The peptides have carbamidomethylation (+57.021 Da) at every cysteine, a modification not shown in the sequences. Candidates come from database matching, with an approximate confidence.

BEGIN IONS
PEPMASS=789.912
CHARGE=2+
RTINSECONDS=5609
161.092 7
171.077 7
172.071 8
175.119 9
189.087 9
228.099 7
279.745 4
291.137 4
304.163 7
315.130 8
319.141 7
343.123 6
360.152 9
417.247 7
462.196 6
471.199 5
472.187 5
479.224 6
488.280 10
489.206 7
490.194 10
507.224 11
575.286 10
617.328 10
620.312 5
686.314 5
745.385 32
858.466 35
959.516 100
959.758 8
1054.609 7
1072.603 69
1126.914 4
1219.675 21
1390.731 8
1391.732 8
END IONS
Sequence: STGNFLTLQEAIER (confident, 99%)
Calculated monoisotopic mass: 1577.8049 Da; Matched intensity: 88%; Backbone bonds with an ion: 11 of 13; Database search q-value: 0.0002; Observed mass: 1577.809 Da; Order taken from the database: S1-T2, G3-N4
Peak assignments:
161.092 → a2
171.077 → b2-H2O
172.071 → int(GN)
175.119 → y1
189.087 → b2
228.099 → b3-H2O
304.163 → y2
319.141 → int(GNF)
343.123 → b4-NH3
360.152 → b4
417.247 → y3
479.224 → a5
488.280 → y4
489.206 → b5-H2O
490.194 → b5-NH3
507.224 → b5
617.328 → y5
620.312 → b6
745.385 → y6
858.466 → y7
959.516 → y8
1054.609 → y9-H2O
1072.603 → y9
1219.675 → y10
1390.731 → y12
1391.732 → y12+i

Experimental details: The study covers Ramazzottius varieornatus and Hypsibius exemplaris. Storage cells from 100 starved adults per replicate isolated in HBSS, filtered (35 µm), processed with iST kit (lysis, trypsin digestion); nanoLC C18 120 min gradient, Orbitrap Exploris 480 with FAIMS (CV -45/-60), DDA HCD. The enzyme used for digestion was trypsin. Instrument = Orbitrap Exploris 480; fragmentation = HCD.